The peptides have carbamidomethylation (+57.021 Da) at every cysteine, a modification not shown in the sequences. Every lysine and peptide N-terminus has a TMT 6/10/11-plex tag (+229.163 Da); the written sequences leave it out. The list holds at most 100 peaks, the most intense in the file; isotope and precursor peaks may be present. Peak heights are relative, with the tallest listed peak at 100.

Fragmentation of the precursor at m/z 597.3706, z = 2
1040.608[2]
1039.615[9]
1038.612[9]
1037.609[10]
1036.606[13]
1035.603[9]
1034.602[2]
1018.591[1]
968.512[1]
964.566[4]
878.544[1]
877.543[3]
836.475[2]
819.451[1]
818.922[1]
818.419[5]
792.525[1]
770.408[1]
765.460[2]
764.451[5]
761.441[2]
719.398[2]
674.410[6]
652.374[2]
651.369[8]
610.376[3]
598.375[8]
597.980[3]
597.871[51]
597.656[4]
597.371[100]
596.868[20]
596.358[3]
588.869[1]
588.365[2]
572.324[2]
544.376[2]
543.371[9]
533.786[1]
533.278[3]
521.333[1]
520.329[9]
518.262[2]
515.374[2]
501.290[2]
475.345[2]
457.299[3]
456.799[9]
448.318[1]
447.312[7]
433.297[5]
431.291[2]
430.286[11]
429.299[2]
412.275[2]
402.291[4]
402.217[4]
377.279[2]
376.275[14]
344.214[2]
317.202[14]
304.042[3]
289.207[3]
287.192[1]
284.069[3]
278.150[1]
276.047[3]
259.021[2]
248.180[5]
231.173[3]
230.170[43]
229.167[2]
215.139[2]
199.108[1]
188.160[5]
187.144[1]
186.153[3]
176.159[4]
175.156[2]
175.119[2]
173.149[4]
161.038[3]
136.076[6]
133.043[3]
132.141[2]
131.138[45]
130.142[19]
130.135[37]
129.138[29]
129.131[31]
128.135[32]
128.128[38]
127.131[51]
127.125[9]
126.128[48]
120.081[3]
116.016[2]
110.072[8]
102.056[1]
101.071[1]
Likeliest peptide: SLLMSGK
Assignment confidence: 0.99
Mods: only the fixed ones | Formula: C47[13C]8H98N10[15N]2O14S | Matched intensity: 75% | Bonds covered: 6 of 6 | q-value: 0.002 | Order not fixed by the main ion series: none
Assignments: 376.275 (y1); 433.297 (y2); 520.329 (y3); 651.369 (y4); 764.451 (y5); 877.543 (y6); 317.202 (b1); 430.286 (b2); 543.371 (b3); 674.410 (b4); 761.441 (b5); 412.275 (b2-18); 289.207 (a1); 402.291 (a2); 515.374 (a3); 588.365 (parent-18^2); 597.371 (parent^2); 230.170 (intact tag); 126.128 (tag reporter); 127.125 (tag reporter); 127.131 (tag reporter); 128.128 (tag reporter); 128.135 (tag reporter); 129.131 (tag reporter); 129.138 (tag reporter); 130.135 (tag reporter); 130.142 (tag reporter); 131.138 (tag reporter); 132.141 (tag reporter iso1); 231.173 (intact tag iso1); 377.279 (y1 iso1); 431.291 (b2 iso1); 521.333 (y3 iso1); 544.376 (b3 iso1); 588.869 (parent-18^2 iso1); 597.871 (parent^2 iso1); 598.375 (parent^2 iso2); 652.374 (y4 iso1); 765.460 (y5 iso1); 878.544 (y6 iso1)

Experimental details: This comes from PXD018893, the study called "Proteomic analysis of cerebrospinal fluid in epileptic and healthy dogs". The sample is from Canis lupus familiaris. Recorded for this sample: material: cerebrospinal fluid. Peptides were generated by digestion with trypsin. MS instrument: Q Exactive Plus.